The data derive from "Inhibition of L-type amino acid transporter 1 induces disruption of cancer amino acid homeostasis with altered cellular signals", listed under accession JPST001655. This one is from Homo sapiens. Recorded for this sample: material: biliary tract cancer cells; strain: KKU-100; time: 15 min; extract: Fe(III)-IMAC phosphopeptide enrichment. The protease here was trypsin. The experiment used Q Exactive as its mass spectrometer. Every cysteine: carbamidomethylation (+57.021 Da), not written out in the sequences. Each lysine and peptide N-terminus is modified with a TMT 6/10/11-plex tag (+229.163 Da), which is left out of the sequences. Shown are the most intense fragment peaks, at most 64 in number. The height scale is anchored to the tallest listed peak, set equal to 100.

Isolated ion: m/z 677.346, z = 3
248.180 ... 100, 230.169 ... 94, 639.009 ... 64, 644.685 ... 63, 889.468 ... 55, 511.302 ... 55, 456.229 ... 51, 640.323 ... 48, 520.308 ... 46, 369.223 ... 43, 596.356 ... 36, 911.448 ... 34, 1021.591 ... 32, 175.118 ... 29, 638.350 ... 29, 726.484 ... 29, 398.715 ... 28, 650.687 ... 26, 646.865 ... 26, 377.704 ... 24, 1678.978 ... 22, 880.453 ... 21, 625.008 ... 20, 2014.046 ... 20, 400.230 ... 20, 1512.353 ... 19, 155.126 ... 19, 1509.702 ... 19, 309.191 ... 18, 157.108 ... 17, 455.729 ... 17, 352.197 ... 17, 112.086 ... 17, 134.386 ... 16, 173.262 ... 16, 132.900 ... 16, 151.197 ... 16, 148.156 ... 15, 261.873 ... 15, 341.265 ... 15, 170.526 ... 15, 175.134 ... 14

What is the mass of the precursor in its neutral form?
Neutral mass = 3 × (m/z − 1.00728) = 2029.016 Da.

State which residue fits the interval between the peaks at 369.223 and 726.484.
The gap amounts to 357.261; the matching residue is lysine (K) with a TMT 6/10/11-plex tag at residue mass 357.258.

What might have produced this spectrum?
{"GTHDRDPS[Phospho]EKPPR": "99%"}

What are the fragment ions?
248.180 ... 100 ?, 230.169 ... 94 cleaved tag, 639.009 ... 64 ?, 644.685 ... 63 prec-H3PO4+++, 889.468 ... 55 ?, 511.302 ... 55 y(7)-H3PO4++, 456.229 ... 51 b(6)++, 640.323 ... 48 b(4), 520.308 ... 46 ?, 369.223 ... 43 y(3), 596.356 ... 36 ?, 911.448 ... 34 b(6), 1021.591 ... 32 y(7)-H3PO4, 175.118 ... 29 y(1), 638.350 ... 29 ?, 726.484 ... 29 y(4), 398.715 ... 28 b(5)++, 650.687 ... 26 ?, 646.865 ... 26 y(9)-H3PO4++, 377.704 ... 24 ?, 1678.978 ... 22 ?, 880.453 ... 21 ?, 625.008 ... 20 ?, 2014.046 ... 20 ?, 400.230 ... 20 ?, 1512.353 ... 19 ?, 155.126 ... 19 ?, 1509.702 ... 19 ?, 309.191 ... 18 ?, 157.108 ... 17 y(1)-H2O, 455.729 ... 17 ?, 352.197 ... 17 y(3)-NH3, 112.086 ... 17 Imm-R-NH3, 134.386 ... 16 ?, 173.262 ... 16 ?, 132.900 ... 16 ?, 151.197 ... 16 ?, 148.156 ... 15 ?, 261.873 ... 15 ?, 341.265 ... 15 ?, 170.526 ... 15 ?, 175.134 ... 14 ?